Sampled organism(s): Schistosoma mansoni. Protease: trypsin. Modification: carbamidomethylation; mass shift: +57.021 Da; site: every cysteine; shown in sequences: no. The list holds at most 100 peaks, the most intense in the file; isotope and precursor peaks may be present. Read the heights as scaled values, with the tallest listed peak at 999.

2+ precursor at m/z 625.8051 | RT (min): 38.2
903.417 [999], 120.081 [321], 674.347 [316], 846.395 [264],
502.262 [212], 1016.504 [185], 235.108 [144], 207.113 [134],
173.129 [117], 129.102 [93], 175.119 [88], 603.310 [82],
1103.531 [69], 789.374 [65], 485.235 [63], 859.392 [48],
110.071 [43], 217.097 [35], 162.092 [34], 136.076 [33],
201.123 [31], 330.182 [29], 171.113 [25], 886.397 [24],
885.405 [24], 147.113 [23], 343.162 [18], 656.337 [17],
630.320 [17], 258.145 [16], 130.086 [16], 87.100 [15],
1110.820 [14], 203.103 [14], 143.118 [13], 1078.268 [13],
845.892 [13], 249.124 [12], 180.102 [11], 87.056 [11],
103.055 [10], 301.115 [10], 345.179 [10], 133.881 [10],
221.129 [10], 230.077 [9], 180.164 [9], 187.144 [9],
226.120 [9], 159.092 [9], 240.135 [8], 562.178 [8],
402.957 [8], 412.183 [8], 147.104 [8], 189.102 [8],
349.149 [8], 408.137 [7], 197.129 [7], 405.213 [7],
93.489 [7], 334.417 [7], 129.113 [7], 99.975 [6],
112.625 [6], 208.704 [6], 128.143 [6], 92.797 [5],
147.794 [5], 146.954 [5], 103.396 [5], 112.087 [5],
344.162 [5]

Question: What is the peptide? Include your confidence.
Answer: FSIGGDATPTER
ID confidence: almost certain, 99%
Runners-up: none close

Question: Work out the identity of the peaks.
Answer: 175.119 is y1 | 502.262 is y4 | 603.310 is y5 | 674.347 is y6 | 789.374 is y7 | 903.417 is y9 | 1016.504 is y10 | 1103.531 is y11 | 235.108 is b2 | 405.213 is b4 | 846.395 is b9 | 485.235 is y4-NH3 | 656.337 is y6-H2O | 885.405 is y9-H2O | 886.397 is y9-NH3 | 217.097 is b2-H2O | 330.182 is b3-H2O | 207.113 is a2 | 143.118 is internal IG-CO | 171.113 is internal IG | 173.129 is internal SI-CO | 201.123 is internal SI | 230.077 is internal GGD | 240.135 is internal SIG-H2O | 258.145 is internal SIG | 301.115 is internal GGDA | 343.162 is internal IGGD | 112.087 is Imm-R-NH3 | 120.081 is Imm-F | 129.113 is Imm-R | 344.162 is internal IGGD isotope